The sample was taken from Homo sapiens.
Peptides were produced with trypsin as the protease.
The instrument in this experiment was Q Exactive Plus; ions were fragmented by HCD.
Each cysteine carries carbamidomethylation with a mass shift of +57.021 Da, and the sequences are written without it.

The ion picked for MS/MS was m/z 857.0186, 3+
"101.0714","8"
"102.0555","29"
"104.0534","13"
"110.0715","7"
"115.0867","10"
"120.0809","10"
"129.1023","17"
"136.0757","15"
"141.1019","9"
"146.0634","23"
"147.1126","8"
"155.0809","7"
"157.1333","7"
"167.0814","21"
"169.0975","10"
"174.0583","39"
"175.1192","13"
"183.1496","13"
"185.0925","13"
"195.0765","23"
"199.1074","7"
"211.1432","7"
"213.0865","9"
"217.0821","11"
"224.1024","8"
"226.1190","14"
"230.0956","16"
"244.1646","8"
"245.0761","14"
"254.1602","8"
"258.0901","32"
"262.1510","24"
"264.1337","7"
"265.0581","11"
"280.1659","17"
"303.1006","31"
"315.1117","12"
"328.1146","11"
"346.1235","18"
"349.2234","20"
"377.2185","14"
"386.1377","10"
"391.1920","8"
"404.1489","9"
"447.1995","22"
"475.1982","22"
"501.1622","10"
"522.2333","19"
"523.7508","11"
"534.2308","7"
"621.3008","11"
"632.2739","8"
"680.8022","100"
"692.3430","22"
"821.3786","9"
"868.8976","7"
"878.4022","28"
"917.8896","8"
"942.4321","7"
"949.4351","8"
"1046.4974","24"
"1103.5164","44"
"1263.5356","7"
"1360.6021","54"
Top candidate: (+42.01)-METDESPS(+79.97)PLPCGPAGEAVMESR - probable; or (+42.01)-METDES(+79.97)PSPLPCGPAGEAVMESR - outside chance
Formula: C101H162N27O43PS3; Precursor mass error: +4.7 ppm; Intensity explained: 77%; Cleavages seen: 17 of 22; Source protein: Microprocessor complex subunit DGCR8 (DGCR8, Q8WYQ5); Location: 1-23; Taxon: Homo sapiens; Residues whose order the peaks leave open: D4-S6, P7-L10
Assignments (top candidate): y13++ = 680.80 | y13 = 1360.60 | y11 = 1103.52 | b1 = 174.06 | internal-PC = 258.09 | b2 = 303.10 | Imm-E = 102.06 | y8 = 878.40 | y2 = 262.15 | y10 = 1046.50 | a1 = 146.06 | y6 = 692.34 | internal-PS(+79.97)PL = 475.20 | internal-SP-H2O = 167.08 | y4 = 522.23 | internal-ETD = 346.12 | internal-PC-CO = 230.10 | internal-DE = 245.08 | internal-GPA = 226.12 | Imm-M = 104.05 | internal-SP = 185.09 | internal-PL-CO = 183.15 | y1 = 175.12 | internal-PCG = 315.11 | y5 = 621.30 | internal-ETD-H2O = 328.11 | y10++ = 523.75 | internal-TD = 217.08 | internal-PS(+79.97) = 265.06 | internal-PA = 169.10 | b3-H2O = 386.14 | b4-H2O = 501.16 | y7 = 821.38 | b3 = 404.15 | internal-PA-CO = 141.10 | y12++ = 632.27 | y9 = 949.44 | y3 = 391.19 | y17++ = 917.89 | y12 = 1263.54 | internal-GP = 155.08 | internal-PL = 211.14 | y17-H3PO4++ = 868.90